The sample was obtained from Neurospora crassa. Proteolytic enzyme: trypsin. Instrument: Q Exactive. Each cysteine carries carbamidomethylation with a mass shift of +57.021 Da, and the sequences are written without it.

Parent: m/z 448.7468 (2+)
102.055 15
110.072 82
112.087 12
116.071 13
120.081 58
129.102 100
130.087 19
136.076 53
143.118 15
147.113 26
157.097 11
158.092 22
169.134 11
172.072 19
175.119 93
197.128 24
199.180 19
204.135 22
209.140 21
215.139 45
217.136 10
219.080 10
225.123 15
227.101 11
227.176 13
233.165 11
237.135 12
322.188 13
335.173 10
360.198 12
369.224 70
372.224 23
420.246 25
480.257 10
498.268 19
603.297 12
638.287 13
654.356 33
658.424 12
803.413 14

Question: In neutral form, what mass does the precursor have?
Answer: By the relation M = (m/z − 1.00728) × 2, M is 895.479 Da.

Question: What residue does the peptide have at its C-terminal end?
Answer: R, arginine.

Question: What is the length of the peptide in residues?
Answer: Its length is 8 residues.

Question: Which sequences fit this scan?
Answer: ELGVEPPR
Posterior probability: 99%

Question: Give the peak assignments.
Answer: 102.055: a1; 112.087: imm. R-NH3; 158.092: y1-NH3; 175.119: y1; 215.139: a2; 225.123: b2-H2O; 369.224: y3; 480.257: y4-H2O; 498.268: y4; 654.356: y6

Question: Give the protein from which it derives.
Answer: Small ribosomal subunit protein mS41 (fyv4, Q1K6Q3), residues 90 to 97.

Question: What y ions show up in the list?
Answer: y1, y3, y4 and y6.

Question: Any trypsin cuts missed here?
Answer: No missed cleavages.